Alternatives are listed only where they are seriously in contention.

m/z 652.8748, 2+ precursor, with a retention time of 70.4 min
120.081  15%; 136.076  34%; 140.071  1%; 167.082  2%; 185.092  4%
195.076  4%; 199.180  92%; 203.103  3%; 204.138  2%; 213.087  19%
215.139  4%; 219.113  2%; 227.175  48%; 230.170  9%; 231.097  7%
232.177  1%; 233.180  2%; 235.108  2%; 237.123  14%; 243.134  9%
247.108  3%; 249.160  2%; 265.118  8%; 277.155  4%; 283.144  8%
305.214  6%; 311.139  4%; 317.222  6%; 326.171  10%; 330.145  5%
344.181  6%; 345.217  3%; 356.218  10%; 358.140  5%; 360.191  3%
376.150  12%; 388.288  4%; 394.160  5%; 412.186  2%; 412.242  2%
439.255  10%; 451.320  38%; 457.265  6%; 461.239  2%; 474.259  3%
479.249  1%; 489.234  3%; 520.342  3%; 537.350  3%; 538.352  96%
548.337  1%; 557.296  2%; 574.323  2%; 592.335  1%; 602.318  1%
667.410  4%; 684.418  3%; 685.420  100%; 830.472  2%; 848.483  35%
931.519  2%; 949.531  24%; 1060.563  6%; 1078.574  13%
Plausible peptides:
- LIETYFSK(tmtpro): 0.99
Formula: C56[13C]7H98N10[15N]2O17
Mass error: +0.2 ppm
Matched intensity: 89%
Bond coverage: 6 of 7
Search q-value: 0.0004
Precursor neutral mass: 1303.735 Da
Marked peaks:
- 451.320: y1 +K(tmtpro)
- 538.352: y2 +S
- 685.420: y3 +F
- 848.483: y4 +Y
- 949.531: y5 +T
- 1078.574: y6 +E
- 227.175: b2 +LI
- 356.218: b3 +E
- 457.265: b4 +T
- 520.342: y2-H2O
- 667.410: y3-H2O
- 830.472: y4-H2O
- 931.519: y5-H2O
- 1060.563: y6-H2O
- 439.255: b4-H2O
- 602.318: b5-H2O
- 199.180: a2
- 203.103: int ET-CO
- 213.087: int ET-H2O
- 215.139: int IE-CO
- 231.097: int ET
- 235.108: int FS
- 237.123: int TY-CO
- 243.134: int IE
- 247.108: int TY-H2O
- 265.118: int TY
- 283.144: int YF-CO
- 311.139: int YF
- 326.171: int IET-H2O
- 344.181: int IET
- 376.150: int ETY-H2O
- 394.160: int ETY
- 412.186: int TYF
- 120.081: immonium F
- 136.076: immonium Y
- 305.214: whole tag

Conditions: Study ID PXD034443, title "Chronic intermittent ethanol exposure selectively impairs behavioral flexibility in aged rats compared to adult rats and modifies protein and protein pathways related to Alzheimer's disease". The analysed material came from Rattus norvegicus. The sample: material: hippocampus; time: young adult (8 weeks old at start); tmt mix: ethanol gavage and water gavage rats; fraction: 7. Proteins were cut into peptides with trypsin. The mass spectrometer was Q Exactive HF.